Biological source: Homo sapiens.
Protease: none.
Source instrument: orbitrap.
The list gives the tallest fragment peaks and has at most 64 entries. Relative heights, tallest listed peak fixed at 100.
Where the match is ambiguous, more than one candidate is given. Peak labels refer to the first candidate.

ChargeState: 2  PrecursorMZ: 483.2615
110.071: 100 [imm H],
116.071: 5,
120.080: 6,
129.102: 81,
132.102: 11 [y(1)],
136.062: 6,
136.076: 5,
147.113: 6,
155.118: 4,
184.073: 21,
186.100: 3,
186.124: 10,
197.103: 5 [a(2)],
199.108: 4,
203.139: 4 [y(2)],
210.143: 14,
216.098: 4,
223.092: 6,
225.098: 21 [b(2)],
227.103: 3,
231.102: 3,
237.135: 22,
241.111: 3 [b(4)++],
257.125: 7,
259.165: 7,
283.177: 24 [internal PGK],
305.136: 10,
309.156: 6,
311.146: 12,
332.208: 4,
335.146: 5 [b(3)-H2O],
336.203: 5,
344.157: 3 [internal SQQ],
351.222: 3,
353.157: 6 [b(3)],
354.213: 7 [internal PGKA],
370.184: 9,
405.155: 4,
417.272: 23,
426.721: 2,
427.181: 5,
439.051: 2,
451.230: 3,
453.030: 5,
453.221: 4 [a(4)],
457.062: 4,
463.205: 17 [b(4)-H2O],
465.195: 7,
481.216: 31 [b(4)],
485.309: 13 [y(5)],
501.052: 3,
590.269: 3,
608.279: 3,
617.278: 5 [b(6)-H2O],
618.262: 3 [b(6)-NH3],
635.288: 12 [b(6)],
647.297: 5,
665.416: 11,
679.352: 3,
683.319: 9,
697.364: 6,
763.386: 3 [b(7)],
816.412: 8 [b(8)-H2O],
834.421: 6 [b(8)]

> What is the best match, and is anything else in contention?
HSQQPGKAL - near certain

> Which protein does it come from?
Latent-transforming growth factor beta-binding protein 1 (LTBP1, Q14766), residues 445 to 453.

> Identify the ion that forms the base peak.
For m/z 110.071, the assignment is imm H: the immonium ion of histidine.

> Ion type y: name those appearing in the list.
y1, y2 and y5.

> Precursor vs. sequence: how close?
The calculated m/z equals 483.2618; accordingly, the error equals -0.6 ppm.